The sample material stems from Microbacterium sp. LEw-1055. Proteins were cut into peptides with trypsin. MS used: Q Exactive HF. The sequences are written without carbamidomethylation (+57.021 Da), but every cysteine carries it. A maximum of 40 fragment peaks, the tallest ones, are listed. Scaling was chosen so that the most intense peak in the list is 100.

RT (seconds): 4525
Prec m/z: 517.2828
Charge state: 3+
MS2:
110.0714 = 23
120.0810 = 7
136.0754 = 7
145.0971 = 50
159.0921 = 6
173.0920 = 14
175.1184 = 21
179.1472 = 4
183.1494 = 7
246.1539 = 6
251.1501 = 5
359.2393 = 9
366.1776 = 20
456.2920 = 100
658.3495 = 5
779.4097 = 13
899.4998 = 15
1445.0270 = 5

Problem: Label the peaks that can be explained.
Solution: 110.07 -> immonium H | 145.10 -> a2 | 173.09 -> b2 | 175.12 -> y1 | 246.15 -> y2 | 251.15 -> internal HL | 359.24 -> y3 | 366.18 -> internal IDH | 456.29 -> y4 | 658.35 -> y6 | 779.41 -> b8 | 899.50 -> y9

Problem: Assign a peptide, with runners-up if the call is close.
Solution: TAIDHLGAISDPLAR
ID confidence: 99%
Lower-ranked matches: none in contention

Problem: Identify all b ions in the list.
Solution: b2 and b8.